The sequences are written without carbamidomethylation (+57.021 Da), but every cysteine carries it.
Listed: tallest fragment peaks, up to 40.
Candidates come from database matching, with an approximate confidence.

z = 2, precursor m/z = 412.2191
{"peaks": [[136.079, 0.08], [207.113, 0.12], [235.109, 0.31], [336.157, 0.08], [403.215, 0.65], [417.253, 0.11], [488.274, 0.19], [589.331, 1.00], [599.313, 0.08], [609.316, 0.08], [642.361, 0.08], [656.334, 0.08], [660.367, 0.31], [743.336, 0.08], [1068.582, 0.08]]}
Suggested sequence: YATAEIR (0.99)
Mods: none | Calculated mass: 822.4236 Da | Precursor error: +0.1 ppm | Explained intensity: 88% | Cleavages seen: 4 of 6 | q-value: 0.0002 | Organism: Mus musculus
Peaks accounted for:
136.08,Imm-Y
207.11,a2
235.11,b2
336.16,b3
403.22,precursor-18(2+)
417.25,y3
488.27,y4
589.33,y5
642.36,y6-18
660.37,y6

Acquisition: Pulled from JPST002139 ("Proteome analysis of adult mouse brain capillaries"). Material from Mus musculus was analysed. Cleavage enzyme: trypsin. The mass spectrometer was TripleTOF 5600.